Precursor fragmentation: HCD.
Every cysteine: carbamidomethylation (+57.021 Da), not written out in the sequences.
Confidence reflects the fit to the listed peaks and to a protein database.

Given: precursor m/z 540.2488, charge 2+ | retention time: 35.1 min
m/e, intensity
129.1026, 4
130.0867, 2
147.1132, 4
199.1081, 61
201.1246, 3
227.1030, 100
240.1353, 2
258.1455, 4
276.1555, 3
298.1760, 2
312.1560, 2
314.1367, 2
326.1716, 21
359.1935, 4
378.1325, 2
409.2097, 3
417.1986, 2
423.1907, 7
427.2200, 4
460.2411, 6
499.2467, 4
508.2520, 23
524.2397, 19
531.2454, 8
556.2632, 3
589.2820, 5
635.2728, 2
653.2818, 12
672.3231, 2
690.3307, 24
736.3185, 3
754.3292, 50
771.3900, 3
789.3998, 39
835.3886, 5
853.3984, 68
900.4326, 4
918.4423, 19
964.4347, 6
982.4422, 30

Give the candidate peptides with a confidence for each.
PEVTETM[+15.9949]EK
Conf.: 99%

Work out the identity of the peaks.
y1 = 147.11; y2 = 276.16; y3 = 423.19; y4 = 524.24; y5 = 653.28; y6 = 754.33; y7 = 853.40; y8 = 982.44; b2 = 227.10; b3 = 326.17; b4 = 427.22; b5 = 556.26; y1-18 = 129.10; y1-17 = 130.09; y2-18 = 258.15; y3-64 = 359.19; y4-64 = 460.24; y5-64 = 589.28; y5-18 = 635.27; y6-64 = 690.33; y6-18 = 736.32; y7-64 = 789.40; y7-18 = 835.39; y8-64 = 918.44; y8-18 = 964.43; b4-18 = 409.21; a2 = 199.11; a3 = 298.18; p-64^2 = 508.25; p-18^2 = 531.25; VT internal = 201.12; ETM[+15.9949] internal = 378.13